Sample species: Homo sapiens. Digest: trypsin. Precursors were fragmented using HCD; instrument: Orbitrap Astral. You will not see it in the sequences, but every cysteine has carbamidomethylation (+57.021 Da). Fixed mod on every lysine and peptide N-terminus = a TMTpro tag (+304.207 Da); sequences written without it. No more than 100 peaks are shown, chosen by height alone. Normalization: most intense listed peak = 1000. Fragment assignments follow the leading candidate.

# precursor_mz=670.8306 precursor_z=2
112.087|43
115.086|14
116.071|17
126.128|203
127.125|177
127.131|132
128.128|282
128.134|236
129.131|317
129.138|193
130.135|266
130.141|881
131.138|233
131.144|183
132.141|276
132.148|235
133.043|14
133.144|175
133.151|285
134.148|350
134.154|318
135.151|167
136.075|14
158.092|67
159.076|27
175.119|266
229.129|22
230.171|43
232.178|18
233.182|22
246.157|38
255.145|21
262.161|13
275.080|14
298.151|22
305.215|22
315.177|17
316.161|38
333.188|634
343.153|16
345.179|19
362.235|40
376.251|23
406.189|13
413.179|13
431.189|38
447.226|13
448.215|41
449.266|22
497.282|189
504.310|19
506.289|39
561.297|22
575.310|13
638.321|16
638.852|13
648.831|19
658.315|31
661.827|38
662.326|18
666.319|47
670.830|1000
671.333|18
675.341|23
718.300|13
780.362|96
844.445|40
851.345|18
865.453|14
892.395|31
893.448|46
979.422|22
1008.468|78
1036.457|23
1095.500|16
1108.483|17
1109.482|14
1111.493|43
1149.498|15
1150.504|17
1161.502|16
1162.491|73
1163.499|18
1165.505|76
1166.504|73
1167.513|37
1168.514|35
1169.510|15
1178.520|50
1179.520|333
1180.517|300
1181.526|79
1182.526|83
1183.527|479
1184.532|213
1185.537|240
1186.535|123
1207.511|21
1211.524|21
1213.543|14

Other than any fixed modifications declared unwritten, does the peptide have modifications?
No, there is none to report.

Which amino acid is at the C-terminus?
Arginine, R.

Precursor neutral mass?
The neutral mass is 1339.647 Da, from (m/z − 1.00728) × 2.

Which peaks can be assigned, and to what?
y1 +R 175.119
y2 +A 246.157
y3 +S 333.188
y4 +D 448.215
y5 +L 561.297
y6 +N 675.341
y8 +GC 892.395
y9 +S 979.422
b1 +G 362.235
b2 +S 449.266
b3 +G 506.289
b4 +C 666.319
b5 +N 780.362
b6 +L 893.448
b7 +D 1008.468
b8 +S 1095.500
y1-NH3 158.092
y2-NH3 229.129
y3-H2O 315.177
y3-NH3 316.161
y4-NH3 431.189
y6-NH3 658.315
a4 638.321
a6 865.453
precursor-H2O(2+) 661.827
precursor(2+) 670.830
SA internal 159.076
CN internal 275.080
R-NH3 immonium 112.087
C(cam) immonium 133.043
intact tag 305.215
tag reporter 126.128
tag reporter 127.125
tag reporter 127.131
tag reporter 128.128
tag reporter 128.134
tag reporter 129.131
tag reporter 129.138
tag reporter 130.135
tag reporter 130.141
tag reporter 131.138
tag reporter 131.144
tag reporter 132.141
tag reporter 132.148
tag reporter 133.144
tag reporter 133.151
tag reporter 134.148
tag reporter 134.154
tag reporter 135.151
precursor-H2O(2+) isotope 662.326
precursor(2+) isotope 671.333

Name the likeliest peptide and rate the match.
GSGCNLDSAR (high)